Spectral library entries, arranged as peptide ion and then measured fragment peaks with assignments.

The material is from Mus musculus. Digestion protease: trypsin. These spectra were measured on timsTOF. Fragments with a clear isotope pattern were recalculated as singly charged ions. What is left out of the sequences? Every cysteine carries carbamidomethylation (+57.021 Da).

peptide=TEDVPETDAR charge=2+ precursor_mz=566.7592
84.045 11 imm E-H2O
84.081 7
86.097 10
101.071 8
102.055 6 imm E
110.072 13
120.081 3
127.087 3
129.066 3
129.102 17
130.086 3
136.075 2
140.070 5
143.118 4
147.113 4
155.082 4
156.076 1
158.093 1 y1-NH3
159.077 1 int(DA-CO)
167.093 1
168.066 4
173.092 2
175.119 11 y1
183.076 1
183.113 3
185.092 5
187.071 2 int(DA)
187.108 12
201.123 13
203.103 36 a2
204.134 2
211.107 1
212.103 2
213.086 2 b2-H2O
215.139 1
227.103 2 int(PE)
229.118 11
231.098 32 b2
232.141 5
240.099 1
242.186 2
245.077 4 int(ED)
246.156 33 y2
256.130 1
328.115 6 b3-H2O
344.667 7 y6^2
346.125 81 b3
417.199 8
443.178 1 int(PETD)
462.232 5 y4
477.754 3
505.273 1
547.248 4
586.366 6
676.289 4
688.326 100 y6
701.398 2
772.430 5
787.396 8 y7
805.339 6
902.420 24 y8
904.407 5
954.501 20
1027.551 5
Confidence in the match: 0.99

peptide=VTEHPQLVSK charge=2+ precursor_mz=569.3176
84.045 21 imm E-H2O
84.081 43 imm K-NH3
86.097 98 imm L/I
88.040 8
101.072 17 imm Q
102.055 25 imm E
110.072 76 imm H
116.071 8
118.087 12
120.081 19
127.087 8
129.102 80 y1-H2O
130.086 17 y1-NH3
136.076 19
141.102 12
143.082 9
143.118 11
147.113 33 y1
159.077 7
161.092 25
171.077 8
173.128 24 a2
175.105 11
175.120 18
183.113 13 b2-H2O
185.092 7
189.088 13
199.108 8
201.123 12 b2
203.103 20
204.134 8
216.133 11 y2-H2O
226.118 15
231.097 11
234.145 31 y2
244.166 15
251.150 9
267.110 9
269.161 41
283.141 8
339.203 8 int(PQL)
378.197 7
404.740 10 y7^2
438.211 8
439.231 12 a4
457.216 17
467.223 10 b4
556.285 28
625.416 11
669.373 8
671.409 50 y6
697.321 8
698.320 11
761.378 7
805.426 14 b7
809.468 14
895.375 10
908.453 9
919.495 8 y8-H2O
937.508 10 y8
938.500 8
948.430 13
1038.561 14 y9
1137.619 100 p
Confidence in the match: 0.99